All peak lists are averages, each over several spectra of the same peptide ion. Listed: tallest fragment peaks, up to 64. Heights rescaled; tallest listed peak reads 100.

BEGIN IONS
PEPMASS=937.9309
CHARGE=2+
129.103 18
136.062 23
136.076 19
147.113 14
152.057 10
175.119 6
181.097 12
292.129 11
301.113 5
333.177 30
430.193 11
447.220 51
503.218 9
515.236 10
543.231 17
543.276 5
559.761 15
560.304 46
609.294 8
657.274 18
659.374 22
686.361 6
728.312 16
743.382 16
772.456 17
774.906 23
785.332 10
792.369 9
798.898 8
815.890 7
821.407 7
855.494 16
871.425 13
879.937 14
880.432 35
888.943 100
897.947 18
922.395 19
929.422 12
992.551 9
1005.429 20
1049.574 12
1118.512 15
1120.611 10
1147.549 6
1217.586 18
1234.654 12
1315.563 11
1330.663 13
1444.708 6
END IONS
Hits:
1. YQGGHNAGHT[Phospho]LVINGEK: almost certain
Chemical formula: C77H120N25O28P | Matched intensity: 80% | Bond coverage: 12 of 16 | Source protein: Adenylosuccinate synthetase (purA, P0A7D4) | Residues: 34-50 | Taxon: Escherichia coli | Residues the ladder does not order: Y1-Q2, G3-H5, G15-E16
Annotation: 147.113: y1 +K, 333.177: y3 +GE, 447.220: y4 +N, 560.304: y5 +I, 659.374: y6 +V, 772.456: y7 +L, 1147.549: y10 +GHT[Phospho], 792.369: y15²⁺, 292.129: b2 +YQ, 543.231: b5 +GGH, 657.274: b6 +N, 728.312: b7 +A, 785.332: b8 +G, 922.395: b9 +H, 1315.563: b12 +T[Phospho]LV, 129.103: y1-H2O, 430.193: y4-NH3, 543.276: y5-NH3, 855.494: y8-H3PO4, 992.551: y9-H3PO4, 1049.574: y10-H3PO4, 1120.611: y11-H3PO4, 1234.654: y12-H3PO4, 686.361: y13-H3PO4²⁺, 743.382: y15-H3PO4²⁺, 1005.429: b10-H3PO4, 503.218: b10-H3PO4²⁺, 1118.512: b11-H3PO4, 559.761: b11-H3PO4²⁺, 1217.586: b12-H3PO4, 609.294: b12-H3PO4²⁺, 1330.663: b13-H3PO4, 1444.708: b14-H3PO4, 815.890: b16-H3PO4²⁺, 515.236: a5, 888.943: precursor-H3PO4²⁺, 929.422: precursor-NH3²⁺, 301.113: NGE internal, 136.076: immonium Y

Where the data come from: organism=Escherichia coli. The fragments were produced by HCD.